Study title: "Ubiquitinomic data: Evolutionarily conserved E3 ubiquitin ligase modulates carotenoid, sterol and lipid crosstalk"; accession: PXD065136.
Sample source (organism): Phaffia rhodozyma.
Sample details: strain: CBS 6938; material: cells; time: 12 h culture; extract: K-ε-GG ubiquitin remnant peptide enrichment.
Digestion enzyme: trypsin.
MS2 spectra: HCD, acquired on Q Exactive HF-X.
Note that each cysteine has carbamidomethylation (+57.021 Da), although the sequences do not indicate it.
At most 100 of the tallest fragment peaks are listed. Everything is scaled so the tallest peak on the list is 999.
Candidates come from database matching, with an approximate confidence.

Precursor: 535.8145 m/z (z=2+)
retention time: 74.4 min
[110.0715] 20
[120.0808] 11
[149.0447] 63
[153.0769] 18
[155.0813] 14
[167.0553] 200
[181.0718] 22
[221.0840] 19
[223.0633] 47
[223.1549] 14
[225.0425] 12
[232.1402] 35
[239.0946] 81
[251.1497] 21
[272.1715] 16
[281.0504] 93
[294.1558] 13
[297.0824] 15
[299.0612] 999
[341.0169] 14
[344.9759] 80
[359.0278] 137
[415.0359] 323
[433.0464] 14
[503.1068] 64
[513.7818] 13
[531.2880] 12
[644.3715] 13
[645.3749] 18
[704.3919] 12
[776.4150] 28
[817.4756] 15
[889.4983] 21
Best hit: GPVLESIISR
Confidence: 0.90
Mods: none | Formula: C47H83N13O15 | Error: +1.2 ppm | Bond coverage: 3 of 9 | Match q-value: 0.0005 | Source protein: RNA helicase (A0A0F7SVN7)
Identified fragments: b2 = 155.0813; y6 = 704.3919; y7 = 817.4756